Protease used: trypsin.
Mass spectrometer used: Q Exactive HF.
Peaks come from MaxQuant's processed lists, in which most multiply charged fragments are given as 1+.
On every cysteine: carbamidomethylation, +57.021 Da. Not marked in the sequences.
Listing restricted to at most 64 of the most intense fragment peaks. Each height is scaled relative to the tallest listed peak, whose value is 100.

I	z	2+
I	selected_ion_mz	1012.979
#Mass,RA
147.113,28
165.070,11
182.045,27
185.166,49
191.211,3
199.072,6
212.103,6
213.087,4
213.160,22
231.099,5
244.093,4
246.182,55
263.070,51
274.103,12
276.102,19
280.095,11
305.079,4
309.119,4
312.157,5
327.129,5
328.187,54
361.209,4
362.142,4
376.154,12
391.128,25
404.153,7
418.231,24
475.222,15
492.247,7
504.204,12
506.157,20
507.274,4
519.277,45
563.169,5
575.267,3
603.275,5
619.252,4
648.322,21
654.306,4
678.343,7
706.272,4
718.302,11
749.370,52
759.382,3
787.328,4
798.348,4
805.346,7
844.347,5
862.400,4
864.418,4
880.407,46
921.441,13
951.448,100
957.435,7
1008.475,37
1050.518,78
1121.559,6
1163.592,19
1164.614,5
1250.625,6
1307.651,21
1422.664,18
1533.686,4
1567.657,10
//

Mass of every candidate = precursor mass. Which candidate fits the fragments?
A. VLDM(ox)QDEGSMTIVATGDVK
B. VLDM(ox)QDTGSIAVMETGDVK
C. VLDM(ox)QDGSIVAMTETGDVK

The peptide is VLDM(ox)QDGSIVAMTETGDVK (C). Ion matches (b and y): 12 for A, 13 for B and 19 for C.

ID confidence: 99%
Annotation: y1 147.113; y2 246.182; y3 361.209; y4 418.231; y5 519.277; y6 648.322; y7 749.370; y8 880.407; y9 951.448; y10 1050.518; y11 1163.592; y12 1250.625; y13 1307.651; y14 1422.664; b2 213.160; b3 328.187; b4 475.222; b5 603.275; b6 718.302; y8-H2O 862.400; y15-NH3 1533.686; b6-CH4SO 654.306; b8-H2O 844.347; b9-H2O 957.435; a2 185.166; internal TE-H2O 213.087; internal TE 231.099; internal QD 244.093; internal DM(ox) 263.070; internal TGD 274.103; internal M(ox)Q 276.102; internal LDM(ox) 376.154; internal DM(ox)Q 391.128; internal DM(ox)QD 506.157